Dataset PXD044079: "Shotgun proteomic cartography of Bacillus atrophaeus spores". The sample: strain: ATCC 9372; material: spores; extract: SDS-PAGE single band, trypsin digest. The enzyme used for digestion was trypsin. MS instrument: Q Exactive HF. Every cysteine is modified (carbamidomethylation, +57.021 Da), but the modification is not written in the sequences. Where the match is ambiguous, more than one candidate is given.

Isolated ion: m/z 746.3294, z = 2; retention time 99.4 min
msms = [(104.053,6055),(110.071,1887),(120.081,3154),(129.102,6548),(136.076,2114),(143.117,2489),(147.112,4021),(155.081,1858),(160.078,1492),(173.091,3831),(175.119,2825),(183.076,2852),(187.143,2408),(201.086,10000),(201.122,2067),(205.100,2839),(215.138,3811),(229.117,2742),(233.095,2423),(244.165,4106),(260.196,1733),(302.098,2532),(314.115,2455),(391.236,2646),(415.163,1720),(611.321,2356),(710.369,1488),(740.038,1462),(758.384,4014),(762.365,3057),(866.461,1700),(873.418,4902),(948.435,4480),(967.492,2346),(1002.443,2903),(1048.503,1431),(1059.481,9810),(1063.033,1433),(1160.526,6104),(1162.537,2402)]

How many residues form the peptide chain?
The peptide has 13 residues.

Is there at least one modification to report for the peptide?
No reportable modification.

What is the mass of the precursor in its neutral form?
1490.644 Da, i.e. (m/z − 1.00728) × 2.

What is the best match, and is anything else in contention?
EAMTGEDFGYMLK (99%)

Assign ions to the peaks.
147.112: y1
260.196: y2
391.236: y3
611.321: y5
758.384: y6
873.418: y7
1059.481: y9
1160.526: y10
201.086: b2
129.102: y1-H2O
183.076: b2-H2O
314.115: b3-H2O
415.163: b4-H2O
173.091: a2
205.100: internal MT-CO
233.095: internal MT
302.098: internal GED
104.053: M immonium
120.081: F immonium
136.076: Y immonium

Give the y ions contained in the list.
y1, y2, y3, y5, y6, y7, y9 and y10.

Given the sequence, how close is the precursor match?
The calculated m/z comes out at 746.3284, for an error of +1.4 ppm.

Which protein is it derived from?
N-acetyldiaminopimelate deacetylase (BATR1942_04860, A0ABM5LVN0), residues 317 to 329.